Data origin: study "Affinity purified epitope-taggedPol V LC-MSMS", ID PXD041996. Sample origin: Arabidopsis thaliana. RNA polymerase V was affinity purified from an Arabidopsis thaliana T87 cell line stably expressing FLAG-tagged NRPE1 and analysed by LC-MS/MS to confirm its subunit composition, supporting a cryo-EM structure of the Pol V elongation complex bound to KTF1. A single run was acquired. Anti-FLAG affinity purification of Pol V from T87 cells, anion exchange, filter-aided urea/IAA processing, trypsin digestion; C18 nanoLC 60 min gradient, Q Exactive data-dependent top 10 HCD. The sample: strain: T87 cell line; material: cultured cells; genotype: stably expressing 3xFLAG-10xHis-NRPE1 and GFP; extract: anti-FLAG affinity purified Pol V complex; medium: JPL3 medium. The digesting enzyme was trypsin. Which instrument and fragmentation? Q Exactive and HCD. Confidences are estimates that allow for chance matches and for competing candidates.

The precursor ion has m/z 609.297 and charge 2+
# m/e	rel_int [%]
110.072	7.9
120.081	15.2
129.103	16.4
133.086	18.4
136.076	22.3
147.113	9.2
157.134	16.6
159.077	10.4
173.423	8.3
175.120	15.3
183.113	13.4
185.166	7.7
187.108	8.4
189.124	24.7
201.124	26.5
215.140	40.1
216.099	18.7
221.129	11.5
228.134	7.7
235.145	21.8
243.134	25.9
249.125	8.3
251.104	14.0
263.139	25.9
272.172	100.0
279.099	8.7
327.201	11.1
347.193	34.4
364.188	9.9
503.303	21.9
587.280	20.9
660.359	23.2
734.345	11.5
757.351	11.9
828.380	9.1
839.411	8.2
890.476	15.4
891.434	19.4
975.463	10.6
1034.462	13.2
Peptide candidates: {"IEFAGSEPDPR": 0.99}
Elemental formula: C53H80N14O19 | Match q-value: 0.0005 | Residues whose order the peaks leave open: I1-E2, G5-E7, P8-D9
Assignments: 272.172: y2+, 215.140: a2+, 243.134: b2+, 587.280: b6-H2O+, 216.099: internal AGS, 175.120: y1+, 120.081: immonium F, 757.351: y7+, 734.345: b7+, 975.463: y9+, 828.380: y8+